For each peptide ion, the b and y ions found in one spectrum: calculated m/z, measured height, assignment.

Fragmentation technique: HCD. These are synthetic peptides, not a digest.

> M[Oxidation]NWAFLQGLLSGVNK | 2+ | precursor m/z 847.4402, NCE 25
ion 147.11: 5 <y1>
ion 261.16: 28 <y2>
ion 262.09: 49 <b2>
ion 360.22: 4 <y3>
ion 417.25: 25 <y4>
ion 448.16: 86 <b3>
ion 504.28: 44 <y5>
ion 519.20: 53 <b4>
ion 617.36: 34 <y6>
ion 666.27: 30 <b5>
ion 716.90: 13 <y13 2+>
ion 730.45: 9 <y7>
ion 773.92: 2 <y14 2+>
ion 779.35: 22 <b6>
ion 787.47: 84 <y8>
ion 907.41: 16 <b7>
ion 915.53: 66 <y9>
ion 964.43: 5 <b8>
ion 1028.61: 77 <y10>
ion 1077.52: 13 <b9>
ion 1175.68: 100 <y11>
ion 1190.60: 11 <b10>
ion 1246.72: 89 <y12>
ion 1277.63: 5 <b11>
ion 1334.66: 2 <b12>
ion 1432.79: 26 <y13>
ion 1546.84: 3 <y14>
ion 1547.77: 3 <b14>

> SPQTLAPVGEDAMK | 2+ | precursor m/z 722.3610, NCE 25
ion 147.11: 3 <y1>
ion 185.09: 6 <b2>
ion 278.15: 2 <y2>
ion 313.15: 4 <b3>
ion 349.19: 3 <y3>
ion 414.20: 17 <b4>
ion 423.70: 3 <y8 2+>
ion 464.22: 3 <y4>
ion 527.28: 25 <b5>
ion 598.32: 36 <b6>
ion 630.32: 6 <y12 2+>
ion 650.28: 7 <y6>
ion 678.85: 13 <y13 2+>
ion 749.35: 2 <y7>
ion 794.44: 2 <b8>
ion 846.40: 100 <y8>
ion 917.44: 82 <y9>
ion 1030.52: 26 <y10>
ion 1095.53: 1 <b11>
ion 1131.57: 24 <y11>
ion 1166.57: 1 <b12>
ion 1259.63: 5 <y12>
ion 1297.61: 2 <b13>

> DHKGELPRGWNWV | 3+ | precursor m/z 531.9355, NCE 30
ion 118.09: 23 <y1>
ion 253.09: 29 <b2>
ion 304.17: 7 <y2>
ion 340.67: 4 <b6 2+>
ion 381.19: 7 <b3>
ion 438.21: 1 <b4>
ion 467.25: 2 <b8 2+>
ion 567.25: 4 <b5>
ion 588.80: 16 <b10 2+>
ion 645.82: 100 <b11 2+>
ion 680.34: 4 <b6>
ion 738.86: 24 <b12 2+>
ion 1290.63: 1 <b11>

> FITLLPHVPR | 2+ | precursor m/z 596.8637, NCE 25
ion 261.16: 15 <b2>
ion 272.17: 10 <y2>
ion 303.18: 5 <y5 2+>
ion 359.72: 3 <y6 2+>
ion 362.21: 13 <b3>
ion 371.24: 3 <y3>
ion 416.26: 3 <y7 2+>
ion 466.79: 26 <y8 2+>
ion 475.29: 19 <b4>
ion 508.30: 2 <y4>
ion 523.33: 4 <y9 2+>
ion 588.38: 11 <b5>
ion 605.35: 100 <y5>
ion 718.44: 19 <y6>
ion 831.52: 9 <y7>
ion 921.56: 3 <b8>
ion 932.57: 34 <y8>

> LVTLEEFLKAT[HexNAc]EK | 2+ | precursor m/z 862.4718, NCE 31
ion 147.11: 29 <y1>
ion 213.16: 100 <b2>
ion 276.16: 15 <y2>
ion 314.21: 88 <b3>
ion 427.29: 12 <b4>
ion 556.33: 16 <b5>
ion 685.38: 25 <b6>
ion 779.41: 7 <y5>
ion 832.45: 36 <b7>
ion 945.53: 25 <b8>
ion 1073.62: 9 <b9>
ion 1144.66: 55 <b10>
ion 1168.61: 2 <y8>
ion 1297.65: 5 <y9>

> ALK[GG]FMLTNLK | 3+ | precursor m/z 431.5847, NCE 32
ion 147.11: 17 <y1>
ion 185.13: 20 <b2>
ion 214.14: 4 <b3 2+>
ion 260.20: 24 <y2>
ion 294.69: 2 <y5 2+>
ion 374.24: 26 <y3>
ion 427.27: 34 <b3>
ion 475.29: 97 <y4>
ion 554.81: 5 <y8 2+>
ion 574.33: 21 <b4>
ion 588.37: 100 <y5>
ion 705.38: 14 <b5>
ion 719.41: 38 <y6>
ion 818.46: 1 <b6>
ion 866.48: 23 <y7>

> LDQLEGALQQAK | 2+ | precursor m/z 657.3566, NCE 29
ion 229.12: 79 <b2>
ion 357.18: 2 <b3>
ion 422.73: 2 <y8 2+>
ion 470.26: 8 <b4>
ion 543.30: 14 <y10 2+>
ion 587.35: 30 <y5>
ion 599.30: 2 <b5>
ion 727.36: 4 <b7>
ion 844.45: 100 <y8>
ion 1085.59: 45 <y10>

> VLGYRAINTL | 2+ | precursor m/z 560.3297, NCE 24
ion 132.10: 8 <y1>
ion 213.16: 53 <b2>
ion 233.15: 25 <y2>
ion 270.18: 5 <b3>
ion 347.19: 10 <y3>
ion 444.26: 9 <b8 2+>
ion 454.25: 2 <y8 2+>
ion 494.78: 25 <b9 2+>
ion 510.80: 9 <y9 2+>
ion 531.31: 1 <y5>
ion 589.35: 4 <b5>
ion 660.38: 3 <b6>
ion 687.41: 5 <y6>
ion 773.47: 27 <b7>
ion 850.48: 4 <y7>
ion 887.51: 31 <b8>
ion 907.50: 100 <y8>
ion 988.56: 12 <b9>
ion 1020.58: 12 <y9>

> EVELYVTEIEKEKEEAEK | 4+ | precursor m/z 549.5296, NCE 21
ion 229.12: 4 <b2>
ion 454.56: 1 <y11 3+>
ion 488.25: 27 <y12 3+>
ion 521.27: 51 <y13 3+>
ion 575.62: 100 <y14 3+>
ion 613.32: 37 <y15 3+>
ion 616.82: 3 <y10 2+>
ion 634.31: 1 <b5>
ion 656.33: 25 <y16 3+>
ion 681.34: 3 <y11 2+>
ion 689.36: 1 <y17 3+>
ion 731.87: 11 <y12 2+>
ion 733.38: 1 <b6>
ion 781.40: 4 <y13 2+>
ion 862.93: 2 <y14 2+>

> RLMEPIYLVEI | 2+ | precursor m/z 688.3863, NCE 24
ion 132.10: 5 <y1>
ion 261.14: 28 <y2>
ion 360.21: 13 <y3>
ion 452.24: 41 <b7 2+>
ion 473.30: 5 <y4>
ion 508.78: 100 <b8 2+>
ion 530.28: 5 <b4>
ion 558.32: 68 <b9 2+>
ion 622.84: 22 <b10 2+>
ion 636.36: 4 <y5>
ion 740.41: 28 <b6>
ion 846.50: 3 <y7>
ion 903.48: 63 <b7>
ion 1016.56: 89 <b8>
ion 1115.63: 91 <b9>
ion 1244.67: 17 <b10>

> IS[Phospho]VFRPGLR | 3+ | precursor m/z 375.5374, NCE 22
ion 175.12: 8 <y1>
ion 221.64: 2 <y4 2+>
ion 281.09: 9 <b2>
ion 299.69: 6 <y5 2+>
ion 342.17: 4 <b5 2+>
ion 345.22: 1 <y3>
ion 373.23: 61 <y6 2+>
ion 422.76: 75 <y7 2+>
ion 442.28: 20 <y4>
ion 506.26: 100 <y8 2+>

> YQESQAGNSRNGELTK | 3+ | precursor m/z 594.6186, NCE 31
ion 147.11: 10 <y1>
ion 248.16: 13 <y2>
ion 292.13: 25 <b2>
ion 361.24: 3 <y3>
ion 421.17: 6 <b3>
ion 538.28: 15 <y10 2+>
ion 573.80: 15 <y11 2+>
ion 637.83: 9 <y12 2+>
ion 681.34: 42 <y13 2+>
ion 745.86: 100 <y14 2+>
ion 809.89: 12 <y15 2+>
ion 1018.53: 2 <y9>
ion 1075.55: 7 <y10>
ion 1146.59: 6 <y11>